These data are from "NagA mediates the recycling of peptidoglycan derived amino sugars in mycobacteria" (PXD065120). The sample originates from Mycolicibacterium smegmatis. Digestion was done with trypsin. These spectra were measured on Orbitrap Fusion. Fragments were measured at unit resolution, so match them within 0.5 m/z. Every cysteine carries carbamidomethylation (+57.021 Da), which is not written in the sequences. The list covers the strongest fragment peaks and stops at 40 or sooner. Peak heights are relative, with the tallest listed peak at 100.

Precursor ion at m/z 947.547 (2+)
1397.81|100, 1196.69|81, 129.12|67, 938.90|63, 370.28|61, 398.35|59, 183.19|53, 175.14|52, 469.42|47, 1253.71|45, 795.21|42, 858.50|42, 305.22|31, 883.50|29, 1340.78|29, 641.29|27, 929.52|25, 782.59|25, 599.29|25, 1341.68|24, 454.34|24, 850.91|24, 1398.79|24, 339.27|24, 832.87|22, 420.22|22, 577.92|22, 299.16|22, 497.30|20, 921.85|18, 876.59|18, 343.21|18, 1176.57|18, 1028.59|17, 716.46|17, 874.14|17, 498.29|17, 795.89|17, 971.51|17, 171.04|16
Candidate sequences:
- KVAVVGSGPAGLAAAQQLTR (confidence 99%)
Explained intensity: 59%
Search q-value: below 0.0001
Taxon: Mycolicibacterium smegmatis
Order not fixed by the main ion series: V2-A3, P9-A10, A15-T19
Peak identities:
1397.81|100 y15, 1196.69|81 y12, 129.12|67 ?, 938.90|63 prec-H2O 2+, 370.28|61 a4, 398.35|59 b4, 183.19|53 ?, 175.14|52 y1, 469.42|47 a5, 1253.71|45 y13, 795.21|42 ?, 858.50|42 y8, 305.22|31 ?, 883.50|29 y19 2+, 1340.78|29 y14, 641.29|27 b7, 929.52|25 ?, 782.59|25 ?, 599.29|25 ?, 1341.68|24 y14 iso1, 454.34|24 ?, 850.91|24 ?, 1398.79|24 y15 iso1, 339.27|24 ?, 832.87|22 ?, 420.22|22 ?, 577.92|22 ?, 299.16|22 b3, 497.30|20 b5, 921.85|18 ?, 876.59|18 ?, 343.21|18 ?, 1176.57|18 ?, 1028.59|17 y10, 716.46|17 y6, 874.14|17 ?, 498.29|17 ?, 795.89|17 ?, 971.51|17 y9, 171.04|16 ?